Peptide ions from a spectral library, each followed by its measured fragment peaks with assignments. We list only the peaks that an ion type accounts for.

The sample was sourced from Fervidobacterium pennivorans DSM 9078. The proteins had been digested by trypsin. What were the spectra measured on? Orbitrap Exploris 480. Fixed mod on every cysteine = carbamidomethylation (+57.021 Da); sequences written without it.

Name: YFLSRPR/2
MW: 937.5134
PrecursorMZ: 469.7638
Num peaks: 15
120.081 999 immonium F
136.076 752 immonium Y
175.119 182 y1+
201.123 32 int(LS)
272.172 59 y2+
283.144 218 a2+
311.138 80 b2+
314.698 33 y5++
388.232 74 y6++
498.279 87 y4-NH3+
515.303 50 y4+
611.362 165 y5-NH3+
628.388 106 y5+
758.432 92 y6-NH3+
775.461 52 y6+
Chance of being right: 0.99